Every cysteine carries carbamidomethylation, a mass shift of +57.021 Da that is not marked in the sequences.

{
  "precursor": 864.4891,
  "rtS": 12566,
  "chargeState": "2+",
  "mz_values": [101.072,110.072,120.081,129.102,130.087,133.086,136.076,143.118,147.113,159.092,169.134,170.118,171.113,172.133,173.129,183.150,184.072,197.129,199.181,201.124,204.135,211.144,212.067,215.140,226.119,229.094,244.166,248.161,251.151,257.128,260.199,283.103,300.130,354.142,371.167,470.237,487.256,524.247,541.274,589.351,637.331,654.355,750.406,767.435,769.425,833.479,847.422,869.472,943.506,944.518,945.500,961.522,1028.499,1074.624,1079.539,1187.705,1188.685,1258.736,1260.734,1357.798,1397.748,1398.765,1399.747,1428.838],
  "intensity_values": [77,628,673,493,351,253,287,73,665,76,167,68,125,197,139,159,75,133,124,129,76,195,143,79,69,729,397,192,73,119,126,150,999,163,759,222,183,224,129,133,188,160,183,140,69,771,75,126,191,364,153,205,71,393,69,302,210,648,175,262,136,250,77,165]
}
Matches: {"NNAAVALLQPFLEVTK": "99%"}
Modifications: none; Chemical formula: C79H130N20O23; Monoisotopic mass: 1726.9618 Da; Error: +1.1 ppm; Taxon: Homo sapiens; Precursor neutral mass: 1726.964 Da; Order not fixed by the main ion series: P10-F11, L12-V14
Explained peaks: 101.07 = Imm-Q | 120.08 = Imm-F | 129.10 = y1-H2O | 130.09 = y1-NH3 | 143.12 = internal-AV-CO | 147.11 = y1 | 171.11 = internal-AV | 173.13 = internal-VT-CO | 201.12 = internal-VT | 212.07 = b2-NH3 | 226.12 = internal-QP | 229.09 = b2 | 248.16 = y2 | 283.10 = b3-NH3 | 300.13 = b3 | 354.14 = b4-NH3 | 371.17 = b4 | 470.24 = b5 | 487.26 = internal-PFLE | 524.25 = b6-NH3 | 541.27 = b6 | 589.35 = y5 | 637.33 = b7-NH3 | 654.36 = b7 | 750.41 = b8-NH3 | 767.44 = b8 | 833.48 = y7 | 944.52 = y8-NH3 | 961.52 = y8 | 1074.62 = y9 | 1187.71 = y10 | 1258.74 = y11 | 1357.80 = y12 | 1428.84 = y13

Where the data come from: Organism(s): Homo sapiens. Sample details: method: Q Exactive, LC-MS/MS. Dissociation method: HCD.